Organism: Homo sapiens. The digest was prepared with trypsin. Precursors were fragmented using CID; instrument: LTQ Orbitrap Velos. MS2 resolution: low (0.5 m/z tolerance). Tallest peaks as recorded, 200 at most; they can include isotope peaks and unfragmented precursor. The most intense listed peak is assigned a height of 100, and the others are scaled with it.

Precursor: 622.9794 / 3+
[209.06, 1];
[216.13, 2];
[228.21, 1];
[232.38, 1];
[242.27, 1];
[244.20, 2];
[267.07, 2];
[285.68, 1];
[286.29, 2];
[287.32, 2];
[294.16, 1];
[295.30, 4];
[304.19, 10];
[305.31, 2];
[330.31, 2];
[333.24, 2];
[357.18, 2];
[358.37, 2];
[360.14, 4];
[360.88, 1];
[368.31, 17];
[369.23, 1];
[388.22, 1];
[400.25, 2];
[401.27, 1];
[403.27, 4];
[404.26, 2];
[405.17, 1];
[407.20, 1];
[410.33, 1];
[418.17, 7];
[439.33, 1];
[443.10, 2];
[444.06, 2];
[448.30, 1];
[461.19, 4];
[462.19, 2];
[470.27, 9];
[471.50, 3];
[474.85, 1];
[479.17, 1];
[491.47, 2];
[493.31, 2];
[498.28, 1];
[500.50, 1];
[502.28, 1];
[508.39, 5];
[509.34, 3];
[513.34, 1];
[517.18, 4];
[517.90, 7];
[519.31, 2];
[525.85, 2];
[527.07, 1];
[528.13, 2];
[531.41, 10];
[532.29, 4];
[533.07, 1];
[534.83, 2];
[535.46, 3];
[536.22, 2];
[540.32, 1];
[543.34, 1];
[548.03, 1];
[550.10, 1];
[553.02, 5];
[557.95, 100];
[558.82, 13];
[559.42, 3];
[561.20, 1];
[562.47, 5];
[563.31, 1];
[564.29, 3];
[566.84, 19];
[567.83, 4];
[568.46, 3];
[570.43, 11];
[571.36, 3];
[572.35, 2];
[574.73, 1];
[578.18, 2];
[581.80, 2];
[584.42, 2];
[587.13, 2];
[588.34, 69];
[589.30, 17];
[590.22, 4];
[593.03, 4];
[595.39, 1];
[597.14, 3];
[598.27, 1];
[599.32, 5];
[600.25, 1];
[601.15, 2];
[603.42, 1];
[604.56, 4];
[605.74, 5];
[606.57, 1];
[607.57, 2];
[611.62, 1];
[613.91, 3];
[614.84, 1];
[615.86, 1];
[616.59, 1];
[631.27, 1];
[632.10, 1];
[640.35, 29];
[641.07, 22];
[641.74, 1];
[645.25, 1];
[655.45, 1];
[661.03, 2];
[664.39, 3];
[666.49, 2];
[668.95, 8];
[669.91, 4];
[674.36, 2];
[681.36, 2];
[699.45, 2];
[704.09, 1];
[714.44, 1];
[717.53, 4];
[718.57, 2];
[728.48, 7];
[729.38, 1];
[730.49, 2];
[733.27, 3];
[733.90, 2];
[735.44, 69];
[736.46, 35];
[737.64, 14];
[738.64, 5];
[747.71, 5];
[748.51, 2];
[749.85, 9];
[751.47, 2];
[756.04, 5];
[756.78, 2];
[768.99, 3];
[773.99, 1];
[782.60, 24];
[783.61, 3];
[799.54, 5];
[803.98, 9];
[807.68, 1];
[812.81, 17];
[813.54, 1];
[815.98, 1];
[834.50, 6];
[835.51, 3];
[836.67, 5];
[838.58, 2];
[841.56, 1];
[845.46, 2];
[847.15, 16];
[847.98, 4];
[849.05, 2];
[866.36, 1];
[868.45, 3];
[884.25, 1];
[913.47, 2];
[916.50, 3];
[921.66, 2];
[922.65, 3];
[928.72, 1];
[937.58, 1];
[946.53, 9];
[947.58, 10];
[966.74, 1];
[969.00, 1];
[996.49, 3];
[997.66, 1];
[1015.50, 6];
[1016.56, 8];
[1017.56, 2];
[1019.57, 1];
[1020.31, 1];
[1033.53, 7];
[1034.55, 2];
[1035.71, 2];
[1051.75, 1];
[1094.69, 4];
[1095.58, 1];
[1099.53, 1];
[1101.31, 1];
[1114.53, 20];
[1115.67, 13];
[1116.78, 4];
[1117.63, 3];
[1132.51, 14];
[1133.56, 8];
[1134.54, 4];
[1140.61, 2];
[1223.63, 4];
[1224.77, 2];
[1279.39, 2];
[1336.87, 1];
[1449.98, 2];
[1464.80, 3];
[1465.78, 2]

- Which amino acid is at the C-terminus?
  Arginine [R].

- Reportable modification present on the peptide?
  No, none.

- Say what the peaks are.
  304.19 y2; 357.18 b3; 368.31 y6^2; 403.27 y3; 470.27 b4; 531.41 y4; 532.29 y4 13C; 557.95 b10-18^2; 566.84 b10^2; 570.43 y10^2; 588.34 y5; 589.30 y5 13C; 599.32 b5; 600.25 b5 13C; 640.35 b11^2; 668.95 b12^2; 699.45 y12^2; 728.48 b6; 729.38 b6 13C; 735.44 y6; 736.46 y6 13C; 756.04 y13^2; 782.60 b14^2; 799.54 b7; 812.81 y14^2; 834.50 y7; 835.51 y7 13C; 847.15 b15^2; 946.53 b8; 1015.50 b9-18; 1033.53 b9; 1034.55 b9 13C; 1114.53 b10-18; 1115.67 b10-18 13C; 1132.51 b10; 1133.56 b10 13C; 1464.80 b13; 1465.78 b13 13C

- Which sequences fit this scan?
  NELLEEAFSVFGQVER
Estimated confidence: confident, 99%

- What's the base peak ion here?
  The peak at m/z 557.95 is the ion b10-18^2, which here means the first 10 residues (NELLEEAFSV), charge 2+ after loss of water.

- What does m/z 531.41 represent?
  At m/z 531.41 the ion is y4, which denotes the last 4 residues (QVER), charge 1+.